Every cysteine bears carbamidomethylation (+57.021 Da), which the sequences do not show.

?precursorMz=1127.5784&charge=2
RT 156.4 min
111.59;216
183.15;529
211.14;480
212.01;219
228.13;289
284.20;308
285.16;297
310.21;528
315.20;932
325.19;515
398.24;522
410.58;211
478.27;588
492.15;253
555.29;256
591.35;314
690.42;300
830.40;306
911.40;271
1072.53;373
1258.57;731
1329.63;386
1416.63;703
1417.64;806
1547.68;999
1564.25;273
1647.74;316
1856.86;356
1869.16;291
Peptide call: LGINPIVMSAGELESGNAGEPAK
Confidence in the match: 90%
Share of listed intensity explained: 67%
Bonds covered: 8 of 22
Precursor neutral mass: 2253.142 Da
Residues the ladder does not order: L1-I3, P5-V7, M8-S9, G11-E12, L13-E14, S15-E20, P21-K23
Peak identities: 1547.68 -> y16 | 315.20 -> y3 | 1258.57 -> y13 | 478.27 -> b5-NH3 | 183.15 -> internal-PI-CO | 310.21 -> internal-PIV | 398.24 -> b4 | 325.19 -> internal-INP | 211.14 -> internal-PI | 1329.63 -> y14 | 1072.53 -> y11 | 591.35 -> b6-NH3 | 284.20 -> b3 | 830.40 -> y9 | 690.42 -> b7-NH3 | 285.16 -> internal-GIN | 228.13 -> internal-IN

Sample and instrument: The biological source of the sample is Physcomitrium patens. Sample details: material: protonema; treatment: low light; mixed genotypes: wild type background (plastid roGFP2 sensor line) and gr1 knockout. The sample was digested using trypsin. Run on Q Exactive, fragmented with HCD.